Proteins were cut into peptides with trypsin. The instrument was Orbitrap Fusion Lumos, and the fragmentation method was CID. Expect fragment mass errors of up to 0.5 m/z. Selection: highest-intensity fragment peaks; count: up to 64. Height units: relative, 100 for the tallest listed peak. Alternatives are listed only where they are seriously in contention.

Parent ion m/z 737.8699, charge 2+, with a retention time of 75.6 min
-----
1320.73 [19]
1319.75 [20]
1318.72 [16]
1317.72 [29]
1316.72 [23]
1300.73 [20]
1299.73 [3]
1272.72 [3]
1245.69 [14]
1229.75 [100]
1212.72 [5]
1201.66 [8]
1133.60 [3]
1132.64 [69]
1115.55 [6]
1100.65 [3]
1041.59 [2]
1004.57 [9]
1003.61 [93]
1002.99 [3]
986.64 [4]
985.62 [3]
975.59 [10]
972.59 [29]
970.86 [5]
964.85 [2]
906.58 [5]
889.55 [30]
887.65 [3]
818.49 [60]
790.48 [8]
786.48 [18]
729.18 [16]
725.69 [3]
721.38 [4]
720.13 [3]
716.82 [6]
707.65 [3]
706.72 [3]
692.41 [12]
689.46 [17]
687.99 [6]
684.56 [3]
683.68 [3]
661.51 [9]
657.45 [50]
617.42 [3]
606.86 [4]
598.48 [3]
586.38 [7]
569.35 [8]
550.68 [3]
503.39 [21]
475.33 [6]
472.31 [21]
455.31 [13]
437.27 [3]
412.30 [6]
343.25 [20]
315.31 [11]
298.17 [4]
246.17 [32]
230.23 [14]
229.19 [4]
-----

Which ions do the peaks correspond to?
m/z 229.19: y2-NH3
m/z 246.17: y2
m/z 315.31: a1
m/z 343.25: b1
m/z 455.31: y4-NH3
m/z 472.31: y4
m/z 475.33: a2
m/z 503.39: b2
m/z 569.35: y5-NH3
m/z 586.38: y5
m/z 657.45: y6
m/z 661.51: a3
m/z 689.46: b3
m/z 729.18: parent-H2O++
m/z 786.48: y7
m/z 790.48: a4
m/z 818.49: b4
m/z 889.55: b5
m/z 972.59: y8
m/z 975.59: a6
m/z 985.62: b6-H2O
m/z 986.64: b6-NH3
m/z 1003.61: b6
m/z 1004.57: b6 M+1
m/z 1100.65: b7
m/z 1115.55: y9-NH3
m/z 1132.64: y9
m/z 1133.60: y9 M+1
m/z 1201.66: a8
m/z 1212.72: b8-NH3
m/z 1229.75: b8
m/z 1272.72: a9
m/z 1300.73: b9

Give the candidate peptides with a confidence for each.
(tmt)-LC(cam)WEANPEAR
ID confidence: almost certain, 99%

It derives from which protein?
Receptor-interacting serine/threonine-protein kinase 1 (RIPK1, Q13546), residues 266 to 275.

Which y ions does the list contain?
y2, y4, y5, y6, y7, y8 and y9.

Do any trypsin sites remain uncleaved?
No site was missed.

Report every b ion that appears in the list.
b1, b2, b3, b4, b5, b6, b7, b8 and b9.